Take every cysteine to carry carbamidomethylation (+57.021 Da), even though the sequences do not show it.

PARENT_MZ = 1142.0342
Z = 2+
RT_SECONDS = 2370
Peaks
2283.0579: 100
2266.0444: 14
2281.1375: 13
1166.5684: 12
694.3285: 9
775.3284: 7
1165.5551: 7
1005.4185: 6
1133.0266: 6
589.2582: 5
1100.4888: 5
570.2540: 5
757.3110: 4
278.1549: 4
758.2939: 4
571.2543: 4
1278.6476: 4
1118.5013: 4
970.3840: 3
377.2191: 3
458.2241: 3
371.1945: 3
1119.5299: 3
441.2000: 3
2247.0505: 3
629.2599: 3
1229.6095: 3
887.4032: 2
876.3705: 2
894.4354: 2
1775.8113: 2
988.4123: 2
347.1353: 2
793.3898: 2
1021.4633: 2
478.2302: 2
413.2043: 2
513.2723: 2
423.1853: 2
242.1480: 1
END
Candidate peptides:
1) QLESMGETELPSSTVGEMVMK (very high)
Chemical formula: C94H159N23O36S3; Calculated monoisotopic mass: 2282.0480 Da; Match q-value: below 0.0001; Taxon: Caulobacter vibrioides
Peak labels: b2 (242.1480); y2 (278.1549); b3 (371.1945); y3 (377.2191); b4-NH3 (441.2000); b4 (458.2241); b5-H2O (571.2543); b5 (589.2582); b6-NH3 (629.2599); y6 (694.3285); b7-H2O (757.3110); b7-NH3 (758.2939); b7 (775.3284); y7 (793.3898); b8 (876.3705); y8 (894.4354); b9-NH3 (988.4123); b9 (1005.4185); y19²⁺ (1021.4633); b10-H2O (1100.4888); b10 (1118.5013); precursor-H2O²⁺ (1133.0266); y11 (1165.5551); y12 (1278.6476); b17 (1775.8113); precursor (2283.0579)

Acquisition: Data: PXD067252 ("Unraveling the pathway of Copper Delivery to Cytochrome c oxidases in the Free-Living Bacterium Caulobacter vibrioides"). Source species: Caulobacter vibrioides NA1000. Recorded for this sample: strain: NA1000; material: whole cells. The enzyme used for digestion was trypsin. Analysis was carried out on timsTOF Pro.